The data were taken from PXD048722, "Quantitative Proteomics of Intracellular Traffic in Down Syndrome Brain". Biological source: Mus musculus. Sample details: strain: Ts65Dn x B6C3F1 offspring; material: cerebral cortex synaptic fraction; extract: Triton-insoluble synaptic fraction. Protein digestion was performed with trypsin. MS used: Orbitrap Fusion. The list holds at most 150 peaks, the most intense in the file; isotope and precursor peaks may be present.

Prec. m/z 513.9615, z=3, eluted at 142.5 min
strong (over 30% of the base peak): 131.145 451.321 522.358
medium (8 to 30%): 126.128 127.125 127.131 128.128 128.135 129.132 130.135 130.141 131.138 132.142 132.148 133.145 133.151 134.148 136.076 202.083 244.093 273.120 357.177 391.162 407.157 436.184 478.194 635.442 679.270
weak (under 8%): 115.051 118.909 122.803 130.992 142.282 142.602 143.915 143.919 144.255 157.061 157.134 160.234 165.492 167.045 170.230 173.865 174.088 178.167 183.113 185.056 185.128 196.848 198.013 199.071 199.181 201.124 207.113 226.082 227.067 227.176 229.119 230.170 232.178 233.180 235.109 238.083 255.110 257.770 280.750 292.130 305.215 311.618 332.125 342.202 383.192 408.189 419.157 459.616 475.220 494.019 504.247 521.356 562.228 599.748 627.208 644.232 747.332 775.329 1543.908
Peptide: SNAYQDLLLAK[TMTpro]
Match confidence: very strong
Mods: a TMTpro tag on K11; Elemental formula: C63[13C]7H115N15[15N]2O21; Precursor error: -0.1 ppm; Explained intensity: 82%; Cleavages seen: 7 of 10; Neutral mass: 1538.863 Da; Stretches of unproven order: S1-N2, Q5-D6
Matched peaks:
y1	451.32
y2	522.36
y3	635.44
b2	202.08
b3	273.12
b4	436.18
b6	679.27
b2-NH3	185.06
b3-H2O	255.11
b4-NH3	419.16
b7-NH3	775.33
a2	174.09
a4	408.19
int(LA-CO)	157.13
int(LA)	185.13
int(LL-CO)	199.18
int(DL-CO)	201.12
int(AY-CO)	207.11
int(LL)	227.18
int(DL)	229.12
int(AY)	235.11
int(QD)	244.09
int(YQ)	292.13
int(DLL)	342.20
int(QDL)	357.18
int(YQD)	407.16
int(AYQD)	478.19
imm Y	136.08
intact tag	305.22
tag reporter	126.13
tag reporter	127.13
tag reporter	127.13
tag reporter	128.13
tag reporter	128.14
tag reporter	129.13
tag reporter	130.14
tag reporter	130.14
tag reporter	131.14
tag reporter	131.15
tag reporter	132.14
tag reporter	132.15
tag reporter	133.15
tag reporter	133.15
tag reporter	134.15